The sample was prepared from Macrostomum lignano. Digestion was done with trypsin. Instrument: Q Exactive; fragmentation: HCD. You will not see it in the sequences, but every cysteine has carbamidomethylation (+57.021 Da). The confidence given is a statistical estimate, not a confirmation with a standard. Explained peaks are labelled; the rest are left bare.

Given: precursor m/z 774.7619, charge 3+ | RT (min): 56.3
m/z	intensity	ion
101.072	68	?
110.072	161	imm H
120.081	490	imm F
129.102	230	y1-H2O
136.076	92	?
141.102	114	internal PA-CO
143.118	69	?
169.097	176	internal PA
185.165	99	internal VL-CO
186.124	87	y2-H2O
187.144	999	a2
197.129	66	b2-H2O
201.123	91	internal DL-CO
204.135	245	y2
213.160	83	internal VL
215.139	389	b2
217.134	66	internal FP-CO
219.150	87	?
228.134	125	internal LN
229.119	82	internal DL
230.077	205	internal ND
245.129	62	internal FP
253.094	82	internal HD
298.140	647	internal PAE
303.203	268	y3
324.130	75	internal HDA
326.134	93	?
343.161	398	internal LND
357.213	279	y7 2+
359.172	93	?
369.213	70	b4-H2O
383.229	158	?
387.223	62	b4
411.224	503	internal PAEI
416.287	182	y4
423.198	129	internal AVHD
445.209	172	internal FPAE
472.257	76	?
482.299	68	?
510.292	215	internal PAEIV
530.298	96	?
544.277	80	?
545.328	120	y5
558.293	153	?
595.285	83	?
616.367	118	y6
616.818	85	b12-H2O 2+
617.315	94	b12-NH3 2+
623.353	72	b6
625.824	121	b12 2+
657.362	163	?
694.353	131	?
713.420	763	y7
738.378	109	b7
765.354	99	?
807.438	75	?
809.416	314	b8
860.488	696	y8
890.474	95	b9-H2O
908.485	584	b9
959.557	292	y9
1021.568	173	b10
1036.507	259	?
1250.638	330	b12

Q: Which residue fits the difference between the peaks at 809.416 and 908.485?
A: A gap of 99.069 fits valine (V), residue mass 99.068.

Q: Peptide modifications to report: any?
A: No reportable modification.

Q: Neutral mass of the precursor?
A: First m/z − 1.00728, then × 3: 2321.264 Da.

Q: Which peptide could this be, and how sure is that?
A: TLTAVHDAVLNDLVFPAEIVGK, probability 99%

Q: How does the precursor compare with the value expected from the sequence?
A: The theoretical m/z is 774.7616, which gives an error of +0.3 ppm.

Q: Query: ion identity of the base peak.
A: The peak at m/z 187.144 comes from a2, that is, the first 2 residues (TL), charge 1+, minus CO.

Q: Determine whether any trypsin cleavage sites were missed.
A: No site was missed.